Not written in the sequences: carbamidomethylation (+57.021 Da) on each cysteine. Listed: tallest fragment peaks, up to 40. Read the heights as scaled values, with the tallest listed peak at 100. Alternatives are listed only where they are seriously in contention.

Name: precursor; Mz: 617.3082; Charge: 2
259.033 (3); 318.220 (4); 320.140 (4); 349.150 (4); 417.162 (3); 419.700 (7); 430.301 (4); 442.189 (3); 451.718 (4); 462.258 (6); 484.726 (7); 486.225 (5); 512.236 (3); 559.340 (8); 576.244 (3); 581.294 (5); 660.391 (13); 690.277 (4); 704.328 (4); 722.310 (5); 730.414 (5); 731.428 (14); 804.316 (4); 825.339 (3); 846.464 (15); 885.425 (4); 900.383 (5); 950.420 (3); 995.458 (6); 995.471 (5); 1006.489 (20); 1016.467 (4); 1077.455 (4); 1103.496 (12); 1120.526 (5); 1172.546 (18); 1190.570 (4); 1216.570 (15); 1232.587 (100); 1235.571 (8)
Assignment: INCDATEILGK, 0.99
Precursor error: -4.2 ppm
Share of listed intensity explained: 24%
Bond coverage: 6 of 10
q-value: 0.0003
Protein's organism: Mus musculus
Observed mass: 1232.602 Da
Labelled peaks:
259.033 (3) (none); 318.220 (4) (none); 320.140 (4) (none); 349.150 (4) (none); 417.162 (3) (internal DATE); 419.700 (7) (none); 430.301 (4) (y4); 442.189 (3) (none); 451.718 (4) (none); 462.258 (6) (none); 484.726 (7) (none); 486.225 (5) (none); 512.236 (3) (none); 559.340 (8) (y5); 576.244 (3) (none); 581.294 (5) (none); 660.391 (13) (y6); 690.277 (4) (none); 704.328 (4) (none); 722.310 (5) (none); 730.414 (5) (none); 731.428 (14) (y7); 804.316 (4) (b7); 825.339 (3) (none); 846.464 (15) (none); 885.425 (4) (none); 900.383 (5) (none); 950.420 (3) (none); 995.458 (6) (none); 995.471 (5) (none); 1006.489 (20) (y9); 1016.467 (4) (none); 1077.455 (4) (none); 1103.496 (12) (y10-NH3); 1120.526 (5) (y10); 1172.546 (18) (none); 1190.570 (4) (none); 1216.570 (15) (none); 1232.587 (100) (none); 1235.571 (8) (none)

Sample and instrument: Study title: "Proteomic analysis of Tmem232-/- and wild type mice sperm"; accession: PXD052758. This one is from Mus musculus. The study asks how loss of the transmembrane protein TMEM232 causes immotile, malformed sperm and male infertility in mice. Sperm from caudal epididymides of three Tmem232 knockout and three wild-type adult mice were compared by TMT-labelled quantitative proteomics. Conditions of this sample: material: sperm from caudal epididymis; time: 8 weeks old; multiplexed genotypes: Tmem232 knockout and wild type. Proteolytic enzyme: trypsin. Recorded on timsTOF Pro. Note that fragments of known charge are reported as if singly charged.